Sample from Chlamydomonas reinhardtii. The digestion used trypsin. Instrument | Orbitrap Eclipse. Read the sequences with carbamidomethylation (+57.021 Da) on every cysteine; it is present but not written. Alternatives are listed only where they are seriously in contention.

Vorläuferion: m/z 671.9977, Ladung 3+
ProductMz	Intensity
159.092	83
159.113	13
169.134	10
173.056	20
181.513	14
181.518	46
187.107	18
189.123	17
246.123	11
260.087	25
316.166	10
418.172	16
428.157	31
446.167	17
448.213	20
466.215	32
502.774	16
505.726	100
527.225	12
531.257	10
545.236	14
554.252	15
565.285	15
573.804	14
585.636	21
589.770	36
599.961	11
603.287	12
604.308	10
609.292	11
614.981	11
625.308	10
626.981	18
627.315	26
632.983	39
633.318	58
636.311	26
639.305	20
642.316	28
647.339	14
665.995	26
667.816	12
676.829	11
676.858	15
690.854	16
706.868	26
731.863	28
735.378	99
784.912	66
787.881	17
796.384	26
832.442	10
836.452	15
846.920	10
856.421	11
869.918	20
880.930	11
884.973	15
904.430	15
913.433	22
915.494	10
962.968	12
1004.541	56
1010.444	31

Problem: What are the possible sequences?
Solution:
1) DGSWVGHRDPAVGKEFSVA	99%

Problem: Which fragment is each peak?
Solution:
mz,ion
159.09,imm(W)
159.11,int. SV-CO
173.06,b2
187.11,int. SV
189.12,y2
260.09,b3
418.17,a4
428.16,b4-H2O
446.17,b4
448.21,b8^2
466.22,int. GHRD
502.77,y10^2
505.73,b9^2
527.23,b5-H2O
545.24,b5
554.25,b10^2
585.64,y16^3
589.77,b11^2
639.31,b12^2
666.00,prec-H2O^3
667.82,b13^2
706.87,y13^2
731.86,b14^2
735.38,y14^2
784.91,y15^2
796.38,b15^2
836.45,y8
869.92,b16^2
904.43,b17-H2O^2
913.43,b17^2
962.97,b18^2
1004.54,y10
1010.44,b9